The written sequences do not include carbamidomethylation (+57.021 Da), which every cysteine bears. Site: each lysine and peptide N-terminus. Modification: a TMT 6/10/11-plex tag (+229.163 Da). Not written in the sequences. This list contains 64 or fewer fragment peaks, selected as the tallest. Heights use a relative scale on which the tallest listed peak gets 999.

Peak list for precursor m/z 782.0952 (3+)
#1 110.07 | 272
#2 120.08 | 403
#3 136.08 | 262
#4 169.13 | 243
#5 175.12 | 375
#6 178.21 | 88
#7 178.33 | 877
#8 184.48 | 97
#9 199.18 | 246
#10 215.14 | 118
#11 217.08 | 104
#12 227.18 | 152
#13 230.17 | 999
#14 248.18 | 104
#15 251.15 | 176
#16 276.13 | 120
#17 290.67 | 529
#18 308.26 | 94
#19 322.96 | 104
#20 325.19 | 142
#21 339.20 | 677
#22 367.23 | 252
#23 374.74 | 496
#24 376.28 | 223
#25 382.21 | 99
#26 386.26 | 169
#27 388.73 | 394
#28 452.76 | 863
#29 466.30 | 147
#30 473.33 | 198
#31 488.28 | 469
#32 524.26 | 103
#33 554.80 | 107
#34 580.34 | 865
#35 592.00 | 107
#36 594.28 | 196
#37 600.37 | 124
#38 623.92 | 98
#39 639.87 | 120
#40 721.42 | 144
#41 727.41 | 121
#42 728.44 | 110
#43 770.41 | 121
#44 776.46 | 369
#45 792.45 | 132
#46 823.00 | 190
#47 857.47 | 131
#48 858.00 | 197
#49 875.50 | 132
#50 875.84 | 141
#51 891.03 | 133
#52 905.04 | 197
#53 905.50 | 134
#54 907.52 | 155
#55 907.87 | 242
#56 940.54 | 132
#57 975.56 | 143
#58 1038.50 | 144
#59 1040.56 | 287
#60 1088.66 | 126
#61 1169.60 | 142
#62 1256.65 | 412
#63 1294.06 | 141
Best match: HVNPVQALSEFKAMDSI, 0.99
Modifications: only the fixed ones; From protein: Catenin alpha-1 (CTNNA1, P35221); Protein positions: 890-906; Species: Homo sapiens; Measured neutral mass: 2343.264 Da; Stretches of unproven order: F11-K12, M14-I17
Peak assignments:
- y7, 1040.56
- y8 +E, 1169.60
- y9 +S, 1256.65
- b1 +H, 367.23
- b2 +V, 466.30
- b3 +N, 580.34
- b3 2+, 290.67
- b4 2+ +P, 339.20
- b5 +V, 776.46
- b5 2+, 388.73
- b6 2+ +Q, 452.76
- b7 +A, 975.56
- b7 2+, 488.28
- b12 2+, 905.04
- b13 2+ +A, 940.54
- int. SE, 217.08
- int. PVQ, 325.19
- imm. H, 110.07
- imm. F, 120.08
- whole tag, 230.17

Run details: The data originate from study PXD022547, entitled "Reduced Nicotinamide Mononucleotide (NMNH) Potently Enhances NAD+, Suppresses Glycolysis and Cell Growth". Taxonomy: Homo sapiens. Conditions of this sample: material: cultured cells. The peptides come from proteins digested with trypsin. Mass spectrometer: Orbitrap Fusion Lumos. Fragmentation method: HCD.